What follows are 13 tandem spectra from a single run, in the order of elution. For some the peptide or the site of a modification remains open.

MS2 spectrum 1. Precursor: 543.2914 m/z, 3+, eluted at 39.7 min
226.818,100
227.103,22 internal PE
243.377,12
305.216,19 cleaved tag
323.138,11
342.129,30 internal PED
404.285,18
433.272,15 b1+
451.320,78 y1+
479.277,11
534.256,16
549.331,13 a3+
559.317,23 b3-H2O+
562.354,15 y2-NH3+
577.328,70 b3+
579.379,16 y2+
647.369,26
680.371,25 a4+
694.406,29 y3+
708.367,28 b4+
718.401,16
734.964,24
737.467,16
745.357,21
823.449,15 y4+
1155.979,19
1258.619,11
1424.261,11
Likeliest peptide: (+304.21)-QGSMPEDQK(+304.21)
Posterior probability: 99%
Could also be: none
Chemical formula: C56[13C]14H116N14[15N]4O23S
Residues whose order the peaks leave open: G2-S3

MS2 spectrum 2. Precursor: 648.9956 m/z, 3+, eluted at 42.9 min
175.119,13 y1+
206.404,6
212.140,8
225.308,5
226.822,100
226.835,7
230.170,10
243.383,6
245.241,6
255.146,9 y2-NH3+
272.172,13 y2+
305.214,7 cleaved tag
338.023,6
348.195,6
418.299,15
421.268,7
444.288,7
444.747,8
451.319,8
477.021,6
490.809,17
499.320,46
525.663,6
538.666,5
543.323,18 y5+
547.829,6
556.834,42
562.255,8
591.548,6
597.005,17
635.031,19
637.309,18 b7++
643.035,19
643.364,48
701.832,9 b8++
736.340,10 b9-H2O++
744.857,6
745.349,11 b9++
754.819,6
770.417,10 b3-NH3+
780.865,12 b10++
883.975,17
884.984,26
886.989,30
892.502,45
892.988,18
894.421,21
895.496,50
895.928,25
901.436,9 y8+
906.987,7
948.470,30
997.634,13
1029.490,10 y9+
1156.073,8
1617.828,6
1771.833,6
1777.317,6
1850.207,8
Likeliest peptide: (+304.21)-RYYEQNDESALPR
Posterior probability: 99%
Could also be: none
Chemical formula: C78[13C]7H130N22[15N]2O28
Residues whose order the peaks leave open: R1-E4, N6-D7

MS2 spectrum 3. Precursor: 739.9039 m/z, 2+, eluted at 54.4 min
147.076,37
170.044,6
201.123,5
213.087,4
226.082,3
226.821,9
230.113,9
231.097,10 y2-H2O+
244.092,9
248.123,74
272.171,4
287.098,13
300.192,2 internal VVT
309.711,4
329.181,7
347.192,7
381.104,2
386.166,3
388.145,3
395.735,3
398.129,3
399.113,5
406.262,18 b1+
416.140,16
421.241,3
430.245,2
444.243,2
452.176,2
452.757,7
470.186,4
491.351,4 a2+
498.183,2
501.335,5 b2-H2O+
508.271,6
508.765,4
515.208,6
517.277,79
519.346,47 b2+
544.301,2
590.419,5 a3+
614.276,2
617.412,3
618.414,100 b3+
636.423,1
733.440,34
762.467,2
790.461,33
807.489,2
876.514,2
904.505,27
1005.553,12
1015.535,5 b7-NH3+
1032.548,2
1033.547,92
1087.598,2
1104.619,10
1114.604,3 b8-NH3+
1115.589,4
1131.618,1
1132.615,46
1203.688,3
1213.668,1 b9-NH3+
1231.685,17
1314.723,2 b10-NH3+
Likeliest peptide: (+304.21)-TIVNGNEVVTE
Posterior probability: 60%
Could also be: none of these (40%)

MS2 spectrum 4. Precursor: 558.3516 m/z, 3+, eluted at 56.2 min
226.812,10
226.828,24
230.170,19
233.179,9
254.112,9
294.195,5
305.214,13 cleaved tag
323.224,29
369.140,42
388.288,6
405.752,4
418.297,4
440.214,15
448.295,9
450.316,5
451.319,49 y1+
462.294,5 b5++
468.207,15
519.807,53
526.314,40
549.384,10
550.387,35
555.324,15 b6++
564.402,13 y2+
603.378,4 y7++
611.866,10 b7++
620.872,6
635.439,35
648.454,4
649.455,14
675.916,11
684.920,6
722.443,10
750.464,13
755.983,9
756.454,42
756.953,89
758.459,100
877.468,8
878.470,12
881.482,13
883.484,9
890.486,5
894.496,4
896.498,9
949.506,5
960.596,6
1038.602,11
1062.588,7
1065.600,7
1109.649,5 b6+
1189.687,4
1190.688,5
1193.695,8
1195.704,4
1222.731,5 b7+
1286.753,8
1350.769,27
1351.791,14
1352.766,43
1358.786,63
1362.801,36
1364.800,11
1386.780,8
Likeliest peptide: (+304.21)-YLSVRWLK(+304.21)
Posterior probability: 30%
Could also be: none of these (70%)

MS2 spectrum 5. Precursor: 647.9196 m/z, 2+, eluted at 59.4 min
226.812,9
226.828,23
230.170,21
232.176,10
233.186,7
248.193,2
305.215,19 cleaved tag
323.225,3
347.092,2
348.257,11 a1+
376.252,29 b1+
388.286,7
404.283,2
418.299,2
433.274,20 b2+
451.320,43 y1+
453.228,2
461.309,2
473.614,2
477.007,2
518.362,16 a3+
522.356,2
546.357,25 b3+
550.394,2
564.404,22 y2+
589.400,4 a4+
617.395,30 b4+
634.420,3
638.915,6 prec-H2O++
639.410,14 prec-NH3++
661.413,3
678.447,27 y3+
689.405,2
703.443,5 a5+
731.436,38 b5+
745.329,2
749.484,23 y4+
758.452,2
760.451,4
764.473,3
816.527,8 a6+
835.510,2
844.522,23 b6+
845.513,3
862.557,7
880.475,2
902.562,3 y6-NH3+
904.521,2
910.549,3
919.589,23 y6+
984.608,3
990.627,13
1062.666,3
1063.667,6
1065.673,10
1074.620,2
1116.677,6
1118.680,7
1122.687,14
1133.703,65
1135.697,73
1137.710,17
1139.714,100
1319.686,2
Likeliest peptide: (+304.21)-AGLANLK(+304.21)
Posterior probability: 90%
Could also be: none
Chemical formula: C46[13C]14H105N11[15N]4O15
Residues whose order the peaks leave open: none

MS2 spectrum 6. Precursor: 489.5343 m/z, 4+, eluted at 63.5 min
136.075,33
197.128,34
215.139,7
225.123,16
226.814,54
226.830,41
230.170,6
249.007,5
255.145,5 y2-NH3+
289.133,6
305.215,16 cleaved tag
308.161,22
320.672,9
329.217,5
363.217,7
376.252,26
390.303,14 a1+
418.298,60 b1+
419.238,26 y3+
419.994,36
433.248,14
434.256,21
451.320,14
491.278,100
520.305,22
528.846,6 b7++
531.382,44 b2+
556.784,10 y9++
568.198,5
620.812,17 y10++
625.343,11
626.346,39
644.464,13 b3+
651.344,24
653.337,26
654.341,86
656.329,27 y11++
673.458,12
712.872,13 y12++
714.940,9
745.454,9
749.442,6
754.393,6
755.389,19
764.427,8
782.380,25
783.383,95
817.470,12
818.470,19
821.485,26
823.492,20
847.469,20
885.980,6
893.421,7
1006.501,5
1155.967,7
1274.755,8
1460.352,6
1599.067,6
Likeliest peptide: (+304.21)-LLLAQGRHEVDFPR
Posterior probability: 95%
Could also be: none
Chemical formula: C82[13C]7H144N24[15N]2O23
Residues whose order the peaks leave open: G6-R7, H8-D11, F12-R14

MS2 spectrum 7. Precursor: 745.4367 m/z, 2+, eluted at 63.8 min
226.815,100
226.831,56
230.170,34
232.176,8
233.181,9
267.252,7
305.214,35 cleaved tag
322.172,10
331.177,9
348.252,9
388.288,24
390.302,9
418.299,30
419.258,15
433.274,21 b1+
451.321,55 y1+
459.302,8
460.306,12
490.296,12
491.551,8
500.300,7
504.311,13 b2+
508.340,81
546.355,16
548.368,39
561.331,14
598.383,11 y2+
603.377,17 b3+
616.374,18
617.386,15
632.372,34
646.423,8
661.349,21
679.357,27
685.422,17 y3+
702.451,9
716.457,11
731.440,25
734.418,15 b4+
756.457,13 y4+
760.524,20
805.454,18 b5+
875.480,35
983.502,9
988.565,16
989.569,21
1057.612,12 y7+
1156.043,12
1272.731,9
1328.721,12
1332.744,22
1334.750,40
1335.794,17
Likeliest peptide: (+304.21)-QAVMASFK(+304.21)
Posterior probability: 95%
Could also be: none
Chemical formula: C55[13C]14H114N12[15N]4O17S
Residues whose order the peaks leave open: none

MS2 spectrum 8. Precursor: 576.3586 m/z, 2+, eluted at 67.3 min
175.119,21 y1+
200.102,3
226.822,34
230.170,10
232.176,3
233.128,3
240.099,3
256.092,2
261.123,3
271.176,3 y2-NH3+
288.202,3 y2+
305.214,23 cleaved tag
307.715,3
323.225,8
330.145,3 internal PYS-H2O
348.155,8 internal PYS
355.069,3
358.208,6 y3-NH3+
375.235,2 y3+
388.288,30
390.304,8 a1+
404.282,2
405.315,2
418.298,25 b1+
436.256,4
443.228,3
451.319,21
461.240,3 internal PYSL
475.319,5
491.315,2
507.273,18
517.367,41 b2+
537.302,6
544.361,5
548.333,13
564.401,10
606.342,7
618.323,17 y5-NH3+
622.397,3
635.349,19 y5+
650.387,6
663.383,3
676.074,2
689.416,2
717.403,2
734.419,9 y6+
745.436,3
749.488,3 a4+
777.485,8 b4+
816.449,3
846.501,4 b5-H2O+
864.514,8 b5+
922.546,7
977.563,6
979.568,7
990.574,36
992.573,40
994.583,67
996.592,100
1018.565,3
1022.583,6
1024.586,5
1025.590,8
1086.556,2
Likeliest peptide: (+304.21)-LVPYSLR
Posterior probability: 70%
Could also be: none of these (30%)

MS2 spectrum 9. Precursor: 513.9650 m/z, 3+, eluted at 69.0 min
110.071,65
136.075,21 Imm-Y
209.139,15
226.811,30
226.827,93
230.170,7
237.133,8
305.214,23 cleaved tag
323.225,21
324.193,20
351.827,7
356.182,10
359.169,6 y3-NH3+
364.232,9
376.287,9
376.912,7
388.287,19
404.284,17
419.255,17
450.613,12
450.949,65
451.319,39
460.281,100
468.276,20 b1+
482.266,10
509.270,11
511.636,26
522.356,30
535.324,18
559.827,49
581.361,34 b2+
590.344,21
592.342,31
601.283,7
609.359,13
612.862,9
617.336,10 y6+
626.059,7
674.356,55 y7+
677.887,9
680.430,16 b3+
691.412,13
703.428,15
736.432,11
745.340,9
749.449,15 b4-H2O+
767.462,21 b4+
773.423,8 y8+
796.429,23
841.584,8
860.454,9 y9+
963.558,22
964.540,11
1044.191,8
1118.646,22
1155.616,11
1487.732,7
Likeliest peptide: (+304.21)-YLVSVGGALNSR
Posterior probability: 95%
Could also be: none
Chemical formula: C62[13C]7H115N17[15N]2O20
Residues whose order the peaks leave open: G7-R12

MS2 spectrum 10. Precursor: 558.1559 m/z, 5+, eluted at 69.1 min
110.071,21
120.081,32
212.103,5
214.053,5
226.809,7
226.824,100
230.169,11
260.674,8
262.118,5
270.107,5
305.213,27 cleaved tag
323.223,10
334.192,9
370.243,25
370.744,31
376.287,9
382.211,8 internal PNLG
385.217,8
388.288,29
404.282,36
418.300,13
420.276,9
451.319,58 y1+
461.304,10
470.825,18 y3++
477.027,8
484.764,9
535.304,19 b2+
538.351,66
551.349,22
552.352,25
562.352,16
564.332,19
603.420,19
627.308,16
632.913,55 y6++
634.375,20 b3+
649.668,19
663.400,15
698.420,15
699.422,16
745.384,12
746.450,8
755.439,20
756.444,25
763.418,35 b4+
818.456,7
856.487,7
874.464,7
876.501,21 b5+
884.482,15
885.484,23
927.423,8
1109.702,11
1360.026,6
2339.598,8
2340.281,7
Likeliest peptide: (+304.21)-TEVELLK(+304.21)TPNLGK(+304.21)K(+304.21)
Posterior probability: 95%
Could also be: none
Chemical formula: C102[13C]28H224N22[15N]8O34
Residues whose order the peaks leave open: T1-E2, L6-T8, P9-L11, G12-K13

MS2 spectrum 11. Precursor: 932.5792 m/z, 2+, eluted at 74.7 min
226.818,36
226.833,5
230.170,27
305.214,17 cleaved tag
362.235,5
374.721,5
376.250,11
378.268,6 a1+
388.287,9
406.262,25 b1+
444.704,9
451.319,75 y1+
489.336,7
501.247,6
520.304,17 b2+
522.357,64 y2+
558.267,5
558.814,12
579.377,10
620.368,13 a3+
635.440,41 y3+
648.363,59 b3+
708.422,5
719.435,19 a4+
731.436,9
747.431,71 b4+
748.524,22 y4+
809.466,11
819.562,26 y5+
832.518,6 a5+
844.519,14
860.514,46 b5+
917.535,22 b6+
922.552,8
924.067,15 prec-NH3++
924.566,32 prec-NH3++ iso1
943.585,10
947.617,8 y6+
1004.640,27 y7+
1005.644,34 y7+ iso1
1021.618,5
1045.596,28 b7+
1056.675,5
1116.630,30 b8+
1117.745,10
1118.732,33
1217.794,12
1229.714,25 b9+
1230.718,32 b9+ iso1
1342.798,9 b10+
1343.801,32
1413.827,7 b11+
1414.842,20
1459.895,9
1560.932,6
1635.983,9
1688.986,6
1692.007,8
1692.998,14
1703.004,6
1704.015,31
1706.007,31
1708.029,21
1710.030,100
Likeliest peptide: (+304.21)-TNQVLGQALLAK(+304.21)
Posterior probability: 99%
Could also be: none
Chemical formula: C71[13C]14H148N18[15N]4O23
Residues whose order the peaks leave open: none

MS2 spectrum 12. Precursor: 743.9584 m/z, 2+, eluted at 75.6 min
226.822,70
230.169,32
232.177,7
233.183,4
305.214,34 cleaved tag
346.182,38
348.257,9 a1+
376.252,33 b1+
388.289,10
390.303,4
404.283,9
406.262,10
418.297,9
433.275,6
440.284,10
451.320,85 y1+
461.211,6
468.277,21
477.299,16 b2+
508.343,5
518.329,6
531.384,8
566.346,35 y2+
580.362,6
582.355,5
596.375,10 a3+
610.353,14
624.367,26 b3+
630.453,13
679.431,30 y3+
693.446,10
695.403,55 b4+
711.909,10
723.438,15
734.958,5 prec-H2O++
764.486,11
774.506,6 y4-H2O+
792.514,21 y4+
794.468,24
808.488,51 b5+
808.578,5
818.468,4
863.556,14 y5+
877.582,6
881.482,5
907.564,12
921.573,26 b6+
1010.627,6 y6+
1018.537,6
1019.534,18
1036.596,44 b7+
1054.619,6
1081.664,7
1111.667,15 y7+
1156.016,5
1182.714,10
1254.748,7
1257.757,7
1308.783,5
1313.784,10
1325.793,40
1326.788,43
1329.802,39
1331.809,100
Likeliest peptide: (+304.21)-ATFALIDK(+304.21)
Posterior probability: 98%
Could also be: none
Chemical formula: C57[13C]14H117N11[15N]4O18
Residues whose order the peaks leave open: none

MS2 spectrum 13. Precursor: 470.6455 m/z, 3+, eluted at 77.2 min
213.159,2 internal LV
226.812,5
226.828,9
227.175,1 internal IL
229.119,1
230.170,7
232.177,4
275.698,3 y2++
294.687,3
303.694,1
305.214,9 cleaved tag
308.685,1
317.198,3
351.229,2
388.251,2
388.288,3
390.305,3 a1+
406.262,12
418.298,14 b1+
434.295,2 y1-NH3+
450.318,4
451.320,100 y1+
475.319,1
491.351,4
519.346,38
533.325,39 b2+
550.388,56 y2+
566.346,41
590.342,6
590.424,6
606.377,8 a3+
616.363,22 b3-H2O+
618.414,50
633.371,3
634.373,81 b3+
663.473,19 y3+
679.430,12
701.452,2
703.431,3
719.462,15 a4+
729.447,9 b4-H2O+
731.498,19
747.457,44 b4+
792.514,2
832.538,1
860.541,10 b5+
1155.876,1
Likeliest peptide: (+304.21)-IDTILVK(+304.21)
Posterior probability: 90%
Could also be: none
Chemical formula: C53[13C]14H118N10[15N]4O17
Residues whose order the peaks leave open: none

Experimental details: Digest: trypsin. Mass spectrometer used: Orbitrap Fusion Lumos.